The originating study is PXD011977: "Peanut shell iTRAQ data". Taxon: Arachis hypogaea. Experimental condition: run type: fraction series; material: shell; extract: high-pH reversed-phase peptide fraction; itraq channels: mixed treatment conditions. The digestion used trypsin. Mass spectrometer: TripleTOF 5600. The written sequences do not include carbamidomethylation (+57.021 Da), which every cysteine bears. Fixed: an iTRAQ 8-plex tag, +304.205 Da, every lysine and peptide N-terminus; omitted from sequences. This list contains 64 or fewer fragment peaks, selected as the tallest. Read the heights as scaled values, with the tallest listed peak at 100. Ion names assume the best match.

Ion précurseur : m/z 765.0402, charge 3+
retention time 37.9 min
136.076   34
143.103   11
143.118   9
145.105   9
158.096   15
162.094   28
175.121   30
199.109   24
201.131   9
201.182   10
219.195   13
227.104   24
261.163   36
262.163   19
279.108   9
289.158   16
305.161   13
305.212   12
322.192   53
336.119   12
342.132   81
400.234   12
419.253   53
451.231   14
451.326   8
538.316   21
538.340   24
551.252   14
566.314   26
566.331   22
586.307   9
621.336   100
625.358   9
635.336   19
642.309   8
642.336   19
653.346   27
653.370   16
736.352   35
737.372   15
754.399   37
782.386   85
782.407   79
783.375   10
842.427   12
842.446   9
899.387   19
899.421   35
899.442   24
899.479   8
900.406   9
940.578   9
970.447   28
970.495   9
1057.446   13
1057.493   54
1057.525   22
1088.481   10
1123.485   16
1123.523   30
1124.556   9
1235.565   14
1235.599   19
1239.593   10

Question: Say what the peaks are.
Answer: [(136.076, "immonium Y"), (175.121, "y1"), (199.109, "internal EP-CO"), (227.104, "internal EP"), (305.161, "y2-NH3"), (305.212, "tag ion"), (322.192, "y2"), (336.119, "internal YDG"), (342.132, "internal PED"), (419.253, "b1"), (451.231, "y3"), (566.331, "b2"), (621.336, "y5"), (625.358, "a3"), (635.336, "b3-H2O"), (653.346, "b3"), (736.352, "y6"), (754.399, "a4"), (782.407, "b4"), (899.421, "y7"), (970.447, "y8"), (1057.493, "y9"), (1123.523, "b7")]

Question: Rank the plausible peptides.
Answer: NFSEPEDLSAYDGLEFR
Match confidence: 99%

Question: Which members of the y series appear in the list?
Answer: y1, y2, y3, y5, y6, y7, y8 and y9.

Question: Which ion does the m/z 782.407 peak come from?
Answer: m/z 782.407 is labelled b4, which refers to the first 4 residues (NFSE), charge 1+.

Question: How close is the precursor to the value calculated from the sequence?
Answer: The error is +5.9 ppm, given a calculated m/z of 765.0357.